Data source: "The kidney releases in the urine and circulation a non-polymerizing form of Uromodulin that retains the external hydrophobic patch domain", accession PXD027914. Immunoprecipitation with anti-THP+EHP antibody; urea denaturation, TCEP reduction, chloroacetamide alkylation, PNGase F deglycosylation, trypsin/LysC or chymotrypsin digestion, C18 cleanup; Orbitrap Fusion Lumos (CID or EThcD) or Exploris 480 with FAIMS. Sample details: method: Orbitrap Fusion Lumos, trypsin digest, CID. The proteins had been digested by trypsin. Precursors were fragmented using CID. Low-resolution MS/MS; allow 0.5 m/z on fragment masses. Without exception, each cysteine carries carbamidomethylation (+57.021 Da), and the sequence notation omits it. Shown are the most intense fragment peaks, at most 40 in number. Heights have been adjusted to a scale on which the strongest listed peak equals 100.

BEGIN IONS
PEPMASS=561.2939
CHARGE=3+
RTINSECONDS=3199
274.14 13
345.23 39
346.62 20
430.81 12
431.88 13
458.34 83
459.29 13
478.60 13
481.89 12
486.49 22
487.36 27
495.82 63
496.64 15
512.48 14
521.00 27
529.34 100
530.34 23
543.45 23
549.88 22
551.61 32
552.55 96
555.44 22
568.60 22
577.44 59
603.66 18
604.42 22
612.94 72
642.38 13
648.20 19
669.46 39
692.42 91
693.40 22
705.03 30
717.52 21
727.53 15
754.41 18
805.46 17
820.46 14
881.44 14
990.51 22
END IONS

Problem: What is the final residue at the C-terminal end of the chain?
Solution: R, that is, arginine.

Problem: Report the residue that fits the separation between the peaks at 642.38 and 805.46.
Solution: Subtraction gives 163.08, which matches the residue mass of tyrosine (Y) (163.06).

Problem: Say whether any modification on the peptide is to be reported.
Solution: No modification to report.

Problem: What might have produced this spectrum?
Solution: LDREQYGQYALAVR
Certainty: 99%

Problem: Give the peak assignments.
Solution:
ion	m/z
y_2	274.14
y_3	345.23
b_7++	431.88
y_4	458.34
y_4 M+1	459.29
b_8++	495.82
y_9++	521.00
y_5	529.34
y_5 M+1	530.34
parent-H2O+++	555.44
b_9++	577.44
b_10++	612.94
b_5	642.38
b_11++	669.46
y_6	692.42
y_6 M+1	693.40
b_12++	705.03
y_12++	727.53
b_13++	754.41
b_6	805.46
y_7	820.46
b_8	990.51

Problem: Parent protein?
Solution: Desmoglein-1 (DSG1, Q02413), residues 225 to 238.

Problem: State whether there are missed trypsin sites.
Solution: It contains 1, located after R3.

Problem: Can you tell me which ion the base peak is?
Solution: What appears at m/z 529.34 is y_5, namely the last 5 residues (ALAVR), charge 1+.